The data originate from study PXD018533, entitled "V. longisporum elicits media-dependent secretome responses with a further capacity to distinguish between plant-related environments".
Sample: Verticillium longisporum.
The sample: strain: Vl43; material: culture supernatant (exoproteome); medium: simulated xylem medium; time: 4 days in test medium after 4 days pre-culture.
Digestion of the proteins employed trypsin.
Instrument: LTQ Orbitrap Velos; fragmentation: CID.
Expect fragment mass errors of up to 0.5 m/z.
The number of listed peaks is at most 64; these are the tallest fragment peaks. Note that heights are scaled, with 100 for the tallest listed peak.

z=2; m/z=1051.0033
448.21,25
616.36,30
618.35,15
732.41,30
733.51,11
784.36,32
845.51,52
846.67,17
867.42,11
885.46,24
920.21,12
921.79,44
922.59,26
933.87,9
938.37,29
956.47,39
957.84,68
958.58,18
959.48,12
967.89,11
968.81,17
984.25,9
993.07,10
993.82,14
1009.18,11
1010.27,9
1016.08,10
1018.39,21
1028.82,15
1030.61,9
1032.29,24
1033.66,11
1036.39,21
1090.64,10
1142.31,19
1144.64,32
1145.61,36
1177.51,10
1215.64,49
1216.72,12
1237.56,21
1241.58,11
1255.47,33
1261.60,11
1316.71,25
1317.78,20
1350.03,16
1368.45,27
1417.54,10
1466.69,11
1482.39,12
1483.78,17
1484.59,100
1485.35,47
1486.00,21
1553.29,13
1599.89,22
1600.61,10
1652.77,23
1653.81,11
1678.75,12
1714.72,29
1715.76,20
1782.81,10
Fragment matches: y4 448.21, y6 +AV 618.35, y10 1030.61, y11 +D 1145.61, y15 1486.00, y16 +D 1600.61, y20^2 957.84, y21^2 +A 993.82, b7 616.36, b9 +PA 784.36, b10 +T 885.46, b11 +A 956.47, b13 +DA 1142.31, b14 +I 1255.47, b16 +IN(+0.98) 1483.78, b19 +AVE 1782.81, b10-H2O 867.42, b11-H2O 938.37, b14-H2O 1237.56, b16-NH3 1466.69
Peptide: DAAGADDPATADAIIN(+0.98)AVETAK, probability 60% or DAAGADDPATADAIINAVETAK as its M+1 isotope, probability 40%
Either deamidation, or the instrument picked a heavier isotope.
Precursor neutral mass: 2099.992 Da